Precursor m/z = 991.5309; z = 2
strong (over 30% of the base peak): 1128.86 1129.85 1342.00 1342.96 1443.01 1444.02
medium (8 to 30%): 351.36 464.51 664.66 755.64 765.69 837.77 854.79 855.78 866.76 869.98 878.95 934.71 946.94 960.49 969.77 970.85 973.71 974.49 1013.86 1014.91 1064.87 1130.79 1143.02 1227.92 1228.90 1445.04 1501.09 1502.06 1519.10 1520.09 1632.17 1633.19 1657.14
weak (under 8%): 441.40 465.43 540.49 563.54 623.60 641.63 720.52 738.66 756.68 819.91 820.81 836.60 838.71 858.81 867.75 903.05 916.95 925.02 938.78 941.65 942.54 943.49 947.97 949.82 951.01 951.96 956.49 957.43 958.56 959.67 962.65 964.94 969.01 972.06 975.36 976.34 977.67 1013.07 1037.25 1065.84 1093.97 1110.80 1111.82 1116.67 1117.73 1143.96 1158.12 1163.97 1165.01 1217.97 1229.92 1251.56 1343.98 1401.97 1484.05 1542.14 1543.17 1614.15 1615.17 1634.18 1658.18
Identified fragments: 351.36 (y3 +GFK) | 464.51 (y4 +L) | 563.54 (y5 +V) | 664.66 (y6 +T) | 765.69 (y7 +T) | 866.76 (y8 +T) | 1013.86 (y9 +M[Oxidation]) | 1128.86 (y10 +D) | 1227.92 (y11 +V) | 1342.00 (y12 +N) | 1443.01 (y13 +T) | 1542.14 (y14 +V) | 1657.14 (y15 +D) | 441.40 (b4) | 540.49 (b5 +V) | 641.63 (b6 +T) | 755.64 (b7 +N) | 854.79 (b8 +V) | 969.77 (b9 +D) | 1217.97 (b11 +M[Oxidation]T) | 1519.10 (b14 +TTV) | 1632.17 (b15 +L) | 1110.80 (y10-H2O) | 623.60 (b6-H2O) | 738.66 (b7-NH3) | 837.77 (b8-NH3) | 1401.97 (b13-H2O) | 1501.09 (b14-H2O) | 1502.06 (b14-NH3) | 1614.15 (b15-H2O) | 1615.17 (b15-NH3) | 465.43 (y4 isotope) | 756.68 (b7 isotope) | 838.71 (b8-NH3 isotope) | 855.78 (b8 isotope) | 867.75 (y8 isotope) | 1014.91 (y9 isotope) | 1129.85 (y10 isotope) | 1228.90 (y11 isotope) | 1342.96 (y12 isotope) | 1444.02 (y13 isotope) | 1520.09 (b14 isotope) | 1543.17 (y14 isotope) | 1633.19 (b15 isotope) | 1658.18 (y15 isotope)
Suggested sequence: ILVDVTNVDM[Oxidation]TTTVLGFK (confidence 99%)
Modified residues: oxidation on M10 | Mass error: +1.5 ppm | Explained intensity: 67% | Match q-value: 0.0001 | Measured neutral mass: 1981.047 Da | Order taken from the database: I1-V3, G16-K18

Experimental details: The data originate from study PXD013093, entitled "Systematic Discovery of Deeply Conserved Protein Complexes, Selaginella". The sample under study is from Selaginella moellendorffii. Protease for the digest: trypsin. Mass spectrometer used: Orbitrap Fusion Lumos. MS2 resolution: low (0.5 m/z tolerance).